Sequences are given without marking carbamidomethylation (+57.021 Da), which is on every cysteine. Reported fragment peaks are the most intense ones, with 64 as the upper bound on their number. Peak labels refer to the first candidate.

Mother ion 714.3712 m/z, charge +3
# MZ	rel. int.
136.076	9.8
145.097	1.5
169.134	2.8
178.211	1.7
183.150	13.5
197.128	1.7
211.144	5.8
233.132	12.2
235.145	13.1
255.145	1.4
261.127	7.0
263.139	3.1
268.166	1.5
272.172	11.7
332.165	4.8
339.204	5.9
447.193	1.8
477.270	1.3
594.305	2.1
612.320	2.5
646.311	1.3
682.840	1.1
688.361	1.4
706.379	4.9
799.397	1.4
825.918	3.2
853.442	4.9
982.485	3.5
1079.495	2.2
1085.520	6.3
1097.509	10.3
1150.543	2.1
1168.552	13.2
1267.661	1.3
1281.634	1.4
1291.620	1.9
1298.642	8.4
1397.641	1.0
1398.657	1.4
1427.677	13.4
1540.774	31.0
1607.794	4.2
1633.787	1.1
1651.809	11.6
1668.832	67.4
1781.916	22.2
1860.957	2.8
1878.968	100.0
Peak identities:
- 1878.968: y17
- 1668.832: y15
- 1540.774: y14
- 1781.916: y16
- 183.150: internal PI-CO
- 1427.677: y13
- 235.145: a2
- 272.172: y2
- 1651.809: y15-NH3
- 136.076: imm(Y)
- 1298.642: y12
- 1085.520: y10
- 339.204: internal PIQ
- 211.144: internal PI
- 825.918: y15-H2O^2
- 263.139: b2
- 169.134: internal VP-CO
- 1860.957: y17-H2O
- 594.305: y5-H2O
- 197.128: internal VP
- 255.145: y2-NH3
Peptide candidates: {"YVPIQLEGRPSTSTPNEPR": "99%"}
Mods: none | Formula: C93H149N27O31 | Precursor mass error: +0.2 ppm | Intensity explained: 78% | Source protein: Sentrin-specific protease 1-like (LOC113493062, A0A7E5VED1) | Species: Trichoplusia ni | Precursor neutral mass: 2140.092 Da

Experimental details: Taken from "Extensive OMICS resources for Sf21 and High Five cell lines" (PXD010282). Species listed for the study: Spodoptera frugiperda and Trichoplusia ni. Cleaved with trypsin. Multiply charged fragments may be listed at their singly charged m/z, since the data were charge-deconvoluted.